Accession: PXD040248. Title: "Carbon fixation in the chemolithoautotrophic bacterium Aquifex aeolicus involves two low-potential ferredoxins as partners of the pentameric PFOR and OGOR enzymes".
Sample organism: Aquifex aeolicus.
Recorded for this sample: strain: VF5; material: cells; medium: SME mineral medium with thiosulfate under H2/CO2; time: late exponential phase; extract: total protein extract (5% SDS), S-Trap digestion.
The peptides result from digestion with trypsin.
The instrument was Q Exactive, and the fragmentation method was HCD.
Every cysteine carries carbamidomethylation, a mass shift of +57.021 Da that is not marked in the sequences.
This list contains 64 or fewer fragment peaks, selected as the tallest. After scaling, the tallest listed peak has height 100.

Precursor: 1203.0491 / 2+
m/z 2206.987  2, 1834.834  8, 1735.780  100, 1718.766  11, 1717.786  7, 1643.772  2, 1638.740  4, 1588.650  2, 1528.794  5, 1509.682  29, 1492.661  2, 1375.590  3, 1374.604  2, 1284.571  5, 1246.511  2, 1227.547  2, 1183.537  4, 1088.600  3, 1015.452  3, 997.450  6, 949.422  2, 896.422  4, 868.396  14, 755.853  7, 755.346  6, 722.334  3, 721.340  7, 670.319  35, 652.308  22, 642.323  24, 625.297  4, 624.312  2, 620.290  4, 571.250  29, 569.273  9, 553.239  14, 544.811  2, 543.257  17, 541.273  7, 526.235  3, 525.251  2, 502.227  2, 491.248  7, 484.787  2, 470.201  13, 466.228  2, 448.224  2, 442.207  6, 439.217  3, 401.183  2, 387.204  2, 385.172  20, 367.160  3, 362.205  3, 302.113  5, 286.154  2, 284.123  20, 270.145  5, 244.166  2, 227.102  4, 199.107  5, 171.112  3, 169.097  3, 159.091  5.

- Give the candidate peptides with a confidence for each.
  TPADWVPEPQTWEFTEENTK
Confidence in the match: secure
Close rivals: n/a

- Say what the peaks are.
  159.091,immonium W
169.097,internal PA
171.112,a2
199.107,b2
227.102,internal PE
270.145,b3
284.123,internal PAD
286.154,internal WV
302.113,internal DW
362.205,y3
367.160,b4-H2O
385.172,b4
401.183,internal DWV
470.201,internal PADW
491.248,y4
543.257,a5
553.239,b5-H2O
569.273,internal PADWV
571.250,b5
620.290,y5
642.323,a6
652.308,b6-H2O
670.319,b6
721.340,y6
755.346,y12++
755.853,y12++ isotope
868.396,y7
896.422,b8
997.450,y8
1183.537,y9
1284.571,y10
1492.661,y12-NH3
1509.682,y12
1638.740,y13
1717.786,y14-H2O
1718.766,y14-NH3
1735.780,y14
1834.834,y15
2206.987,y18

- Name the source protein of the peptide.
  Peroxiredoxin (aq_858, O67024), residues 171 to 190.